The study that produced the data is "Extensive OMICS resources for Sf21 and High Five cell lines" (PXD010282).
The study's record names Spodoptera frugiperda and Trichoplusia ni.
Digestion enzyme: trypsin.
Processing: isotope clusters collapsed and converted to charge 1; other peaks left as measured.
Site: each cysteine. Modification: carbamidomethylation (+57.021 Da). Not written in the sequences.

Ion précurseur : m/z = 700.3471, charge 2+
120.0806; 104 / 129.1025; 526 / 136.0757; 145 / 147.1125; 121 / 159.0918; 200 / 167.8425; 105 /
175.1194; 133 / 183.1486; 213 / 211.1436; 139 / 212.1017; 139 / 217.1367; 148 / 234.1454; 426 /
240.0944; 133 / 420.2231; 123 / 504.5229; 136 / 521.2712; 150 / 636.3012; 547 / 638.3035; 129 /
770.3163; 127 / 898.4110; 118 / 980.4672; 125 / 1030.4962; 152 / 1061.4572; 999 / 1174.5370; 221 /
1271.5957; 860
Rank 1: KPIYDFDTWSK
Match confidence: 99%
Modified residues: none
Monoisotopic mass: 1398.6820 Da
Precursor error: -1.7 ppm
Share of listed intensity explained: 79%
Protein: DnaJ homolog subfamily C member 30-like (LOC113502813, A0A7E5WI02)
Protein's organism: Trichoplusia ni
Precursor neutral mass: 1398.680 Da
Stretches of unproven order: Y4-F6
Fragment matches: 120.0806 = immonium F | 129.1025 = y1-H2O | 136.0757 = immonium Y | 147.1125 = y1 | 159.0918 = immonium W | 183.1486 = PI-CO internal | 211.1436 = PI internal | 234.1454 = y2 | 420.2231 = y3 | 521.2712 = y4 | 636.3012 = y5 | 980.4672 = b8 | 1061.4572 = y8 | 1174.5370 = y9 | 1271.5957 = y10